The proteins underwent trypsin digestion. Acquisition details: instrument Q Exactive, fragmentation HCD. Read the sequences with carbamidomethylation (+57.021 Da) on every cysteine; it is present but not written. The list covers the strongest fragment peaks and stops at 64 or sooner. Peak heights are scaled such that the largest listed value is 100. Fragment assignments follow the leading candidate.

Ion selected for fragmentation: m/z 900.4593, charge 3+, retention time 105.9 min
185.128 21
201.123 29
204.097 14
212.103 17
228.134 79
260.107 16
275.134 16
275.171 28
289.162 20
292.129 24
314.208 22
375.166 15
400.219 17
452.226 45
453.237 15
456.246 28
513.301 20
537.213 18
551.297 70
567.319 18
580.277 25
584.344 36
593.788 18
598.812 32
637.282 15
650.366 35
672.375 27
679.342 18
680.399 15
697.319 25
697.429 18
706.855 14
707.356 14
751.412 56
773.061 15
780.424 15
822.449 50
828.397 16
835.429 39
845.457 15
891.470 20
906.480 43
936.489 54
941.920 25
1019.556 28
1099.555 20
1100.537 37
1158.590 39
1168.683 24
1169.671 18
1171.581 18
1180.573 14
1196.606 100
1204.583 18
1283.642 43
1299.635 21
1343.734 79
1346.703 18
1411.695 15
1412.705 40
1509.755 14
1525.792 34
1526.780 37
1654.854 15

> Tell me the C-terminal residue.
Arginine (R)

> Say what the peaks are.
y2 +NR: 289.16
y3 +Y: 452.23
y4 +V: 551.30
y5 +V: 650.37
y6 +T: 751.41
y7 +A: 822.45
y8 +N: 936.49
y9 +Y: 1099.56
y10 +P: 1196.61
y10²⁺: 598.81
y11 +S: 1283.64
y12 +E: 1412.71
y12²⁺: 706.86
b2 +AL: 185.13
b4 +TN: 400.22
b5 +L: 513.30
b6 +A: 584.34
b7 +I: 697.43
b6-NH3: 567.32
b7-NH3: 680.40
TV internal: 201.12
NL internal: 228.13
PYN internal: 375.17
y12²⁺+i: 707.36

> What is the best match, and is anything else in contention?
ALTNLAILEFSNESPYNATVVYNR
Assignment confidence: 99%

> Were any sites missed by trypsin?
None were missed.